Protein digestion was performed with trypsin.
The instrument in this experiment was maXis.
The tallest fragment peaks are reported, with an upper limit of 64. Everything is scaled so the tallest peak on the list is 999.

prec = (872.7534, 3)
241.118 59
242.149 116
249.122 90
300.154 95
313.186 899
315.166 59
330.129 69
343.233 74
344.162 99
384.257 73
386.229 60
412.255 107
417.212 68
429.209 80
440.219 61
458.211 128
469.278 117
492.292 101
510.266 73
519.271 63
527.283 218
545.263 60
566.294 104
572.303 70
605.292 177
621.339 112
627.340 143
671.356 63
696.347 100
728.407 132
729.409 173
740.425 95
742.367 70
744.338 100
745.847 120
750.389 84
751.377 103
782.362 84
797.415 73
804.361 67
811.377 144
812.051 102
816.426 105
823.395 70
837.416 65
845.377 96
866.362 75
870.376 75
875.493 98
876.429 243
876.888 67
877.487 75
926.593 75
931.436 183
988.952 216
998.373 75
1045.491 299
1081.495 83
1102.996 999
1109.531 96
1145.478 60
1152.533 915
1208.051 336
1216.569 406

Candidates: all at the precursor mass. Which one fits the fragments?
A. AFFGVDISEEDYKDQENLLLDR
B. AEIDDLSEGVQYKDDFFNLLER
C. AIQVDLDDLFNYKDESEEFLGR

Which one? C, AIQVDLDDLFNYKDESEEFLGR. The counts of b and y ions that match are 2 for A, 2 for B and 15 for C.

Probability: 99%
Peaks accounted for: 242.149 (int IQ), 313.186 (b3+), 412.255 (b4+), 492.292 (y4+), 510.266 (b5-NH3+), 527.283 (b5+), 605.292 (y10++), 621.339 (y5+), 750.389 (y6+), 811.377 (y20+++), 837.416 (y7+), 931.436 (y15++), 988.952 (y16++), 1045.491 (y17++), 1081.495 (y9+), 1102.996 (y18++), 1152.533 (y19++), 1208.051 (y20-NH3++), 1216.569 (y20++)